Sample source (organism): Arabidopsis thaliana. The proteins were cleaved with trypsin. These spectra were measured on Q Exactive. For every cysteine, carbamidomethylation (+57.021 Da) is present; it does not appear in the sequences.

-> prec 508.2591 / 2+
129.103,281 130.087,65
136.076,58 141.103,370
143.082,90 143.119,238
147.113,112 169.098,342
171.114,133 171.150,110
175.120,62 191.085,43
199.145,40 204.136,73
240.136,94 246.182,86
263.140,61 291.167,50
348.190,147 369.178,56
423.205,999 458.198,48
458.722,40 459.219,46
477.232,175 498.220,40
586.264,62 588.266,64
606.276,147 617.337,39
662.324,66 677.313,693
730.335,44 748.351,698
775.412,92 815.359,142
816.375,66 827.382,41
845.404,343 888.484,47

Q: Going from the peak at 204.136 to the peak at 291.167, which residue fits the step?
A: The difference is 87.031, which corresponds to serine (S), residue mass 87.032.

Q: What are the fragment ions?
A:
- 147.113: y1
- 204.136: y2
- 291.167: y3
- 348.190: y4
- 477.232: y5
- 606.276: y6
- 677.313: y7
- 748.351: y8
- 845.404: y9
- 423.205: y9++
- 458.722: y10++
- 171.114: b2
- 129.103: y1-H2O
- 130.087: y1-NH3
- 459.219: y5-H2O
- 588.266: y6-H2O
- 730.335: y8-H2O
- 143.119: a2
- 141.103: int(AP-CO)
- 143.082: int(AA)
- 169.098: int(AP)
- 240.136: int(APA)
- 369.178: int(PAAE)
- 498.220: int(PAAEE)

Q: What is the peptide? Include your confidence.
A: VAPAAEEGSGK
Estimated probability: 0.99
Alternative assignments: none